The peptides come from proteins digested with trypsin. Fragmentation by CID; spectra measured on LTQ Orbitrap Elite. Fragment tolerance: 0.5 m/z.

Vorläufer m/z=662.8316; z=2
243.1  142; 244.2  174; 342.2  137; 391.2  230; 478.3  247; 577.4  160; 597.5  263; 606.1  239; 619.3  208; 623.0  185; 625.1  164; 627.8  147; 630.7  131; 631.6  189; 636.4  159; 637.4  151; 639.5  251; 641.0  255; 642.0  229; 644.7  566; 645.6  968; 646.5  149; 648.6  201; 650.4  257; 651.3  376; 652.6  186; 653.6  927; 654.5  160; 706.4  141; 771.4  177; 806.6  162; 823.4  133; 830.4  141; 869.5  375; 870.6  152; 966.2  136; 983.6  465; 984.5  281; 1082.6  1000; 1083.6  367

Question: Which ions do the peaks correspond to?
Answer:
244.2	y2
391.2	y3
478.3	y4
577.4	y5
706.4	y6
869.5	y7
983.6	y8
1082.6	y9
606.1	y10^2+
243.1	b2
342.2	b3
619.3	b5
830.4	b7-17
653.6	p-18^2+
870.6	y7 iso1
984.5	y8 iso1
1083.6	y9 iso1

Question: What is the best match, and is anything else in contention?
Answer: NQVNYEVSFPK
Confidence: near certain
Next best: none found

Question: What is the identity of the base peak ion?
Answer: It is y9 at m/z 1082.6: the last 9 residues (VNYEVSFPK), charge 1+.

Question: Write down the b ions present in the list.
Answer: b2, b3 and b5.

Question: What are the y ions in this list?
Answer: y2, y3, y4, y5, y6, y7, y8, y9 and y10.